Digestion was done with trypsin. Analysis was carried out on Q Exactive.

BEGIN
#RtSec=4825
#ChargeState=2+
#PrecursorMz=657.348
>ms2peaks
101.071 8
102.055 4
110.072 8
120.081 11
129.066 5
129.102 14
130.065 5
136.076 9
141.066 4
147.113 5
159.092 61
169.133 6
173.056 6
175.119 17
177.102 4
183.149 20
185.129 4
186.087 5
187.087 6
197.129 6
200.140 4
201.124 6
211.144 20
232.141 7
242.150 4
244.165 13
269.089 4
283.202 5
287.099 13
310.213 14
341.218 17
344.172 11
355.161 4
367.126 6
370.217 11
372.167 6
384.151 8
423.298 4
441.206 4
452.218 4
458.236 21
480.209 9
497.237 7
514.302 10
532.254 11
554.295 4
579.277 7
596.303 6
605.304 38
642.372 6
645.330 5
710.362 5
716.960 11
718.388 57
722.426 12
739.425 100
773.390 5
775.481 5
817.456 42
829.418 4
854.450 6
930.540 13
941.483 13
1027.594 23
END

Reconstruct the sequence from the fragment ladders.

Precursor m/z 657.348, charge 2+, neutral mass 1312.681 Da.

Starting from water plus a proton (19.018), the y series reads from the C-terminus:
y1 175.119: +156.101 = R
y2 232.141: +57.022 = G
y4 458.236: +226.095 = possibly E + P (order not shown)
y5 605.304: +147.068 = F
y6 718.388: +113.084 = L/I
y7 817.456: +99.068 = V
y8 930.540: +113.084 = L/I
y9 1027.594: +97.054 = P
Mass difference, last y ion to MH+: 286.09 = an open gap

Reading from the N-terminal end, the b series starts at a proton (1.007):
b2 173.056: +172.049 = possibly D + G (order not shown)
b3 287.099: +114.043 = N
b4 384.151: +97.052 = P
b5 497.237: +113.086 = L/I
b6 596.303: +99.066 = V

From these steps alone: <gap 172.049>NPLVLF<gap 226.095>GR. L stands for leucine or isoleucine, which have the same mass.

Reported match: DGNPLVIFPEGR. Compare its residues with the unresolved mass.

DG weighs 172.048, for the gap of 172.049.
PE weighs 226.095, for the gap of 226.095.
Peptide mass: 1312.678 Da (calculated).

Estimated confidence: 99%
Identified fragments:
718.388	y6
817.456	y7
605.304	y5
1027.594	y9
458.236	y4
175.119	y1
310.213	internal PLV
287.099	b3
930.540	y8
120.081	imm. F
514.302	y9^2
480.209	b5-NH3
384.151	b4
579.277	b6-NH3
232.141	y2
497.237	b5
596.303	b6
173.056	b2
367.126	b4-NH3
102.055	imm. E
441.206	y4-NH3
269.089	b3-H2O
423.298	internal PLVI